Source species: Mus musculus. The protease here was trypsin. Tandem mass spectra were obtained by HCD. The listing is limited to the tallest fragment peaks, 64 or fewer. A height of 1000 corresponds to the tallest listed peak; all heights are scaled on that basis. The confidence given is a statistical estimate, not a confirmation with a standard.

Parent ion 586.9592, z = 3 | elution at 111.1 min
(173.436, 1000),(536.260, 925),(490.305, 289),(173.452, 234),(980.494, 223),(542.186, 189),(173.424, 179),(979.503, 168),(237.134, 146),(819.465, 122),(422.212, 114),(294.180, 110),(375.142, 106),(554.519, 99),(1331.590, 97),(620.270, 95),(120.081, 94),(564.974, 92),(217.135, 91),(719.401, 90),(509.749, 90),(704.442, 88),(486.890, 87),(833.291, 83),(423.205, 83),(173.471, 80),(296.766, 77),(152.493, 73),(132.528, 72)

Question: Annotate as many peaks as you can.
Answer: 294.18 [y2], 490.31 [y4], 704.44 [y6], 819.47 [y7], 979.50 [y8], 237.13 [b2], 422.21 [b4], 536.26 [b5], 120.08 [imm F]

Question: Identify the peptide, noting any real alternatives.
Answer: HVNANPFC[Carbamidomethyl]DLTPVFK [secure, 99%]

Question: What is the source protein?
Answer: Nuclear pore complex protein Nup50 (Nup50l, Q3V2K7), residues 162 to 176.

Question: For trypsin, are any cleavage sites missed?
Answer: None.